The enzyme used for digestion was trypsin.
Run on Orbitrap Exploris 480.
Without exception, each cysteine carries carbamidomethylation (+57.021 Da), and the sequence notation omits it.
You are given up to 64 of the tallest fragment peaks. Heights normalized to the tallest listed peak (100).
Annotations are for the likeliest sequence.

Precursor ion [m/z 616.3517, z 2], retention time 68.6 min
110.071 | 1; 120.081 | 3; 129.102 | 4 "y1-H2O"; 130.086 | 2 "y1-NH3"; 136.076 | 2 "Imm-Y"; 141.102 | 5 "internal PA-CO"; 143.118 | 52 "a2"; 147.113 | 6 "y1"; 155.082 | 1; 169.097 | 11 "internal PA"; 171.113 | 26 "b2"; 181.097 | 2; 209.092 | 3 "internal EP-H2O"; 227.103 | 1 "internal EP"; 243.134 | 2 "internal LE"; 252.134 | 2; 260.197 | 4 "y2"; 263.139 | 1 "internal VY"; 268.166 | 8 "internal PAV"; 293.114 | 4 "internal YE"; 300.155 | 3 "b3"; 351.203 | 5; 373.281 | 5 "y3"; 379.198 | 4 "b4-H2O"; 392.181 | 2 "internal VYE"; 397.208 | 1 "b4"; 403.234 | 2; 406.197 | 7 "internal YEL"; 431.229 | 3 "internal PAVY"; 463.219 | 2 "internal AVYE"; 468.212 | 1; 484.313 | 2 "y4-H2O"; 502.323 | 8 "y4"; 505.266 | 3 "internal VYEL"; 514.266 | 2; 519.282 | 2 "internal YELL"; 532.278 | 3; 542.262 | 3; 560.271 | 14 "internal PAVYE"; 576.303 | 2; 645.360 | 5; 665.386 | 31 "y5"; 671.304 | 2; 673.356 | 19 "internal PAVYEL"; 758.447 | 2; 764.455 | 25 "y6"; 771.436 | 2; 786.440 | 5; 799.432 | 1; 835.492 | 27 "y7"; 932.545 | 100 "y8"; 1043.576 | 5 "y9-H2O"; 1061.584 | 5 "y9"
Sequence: GLEPAVYELLK (confidence 99%)
PTMs: none
Molecular formula: C58H94N12O17
Calculated mass: 1230.6860 Da
Matched intensity: 90%
Backbone bonds with an ion: 9 of 10
Termini: one end was not made by the enzyme
Stretches of unproven order: G1-L2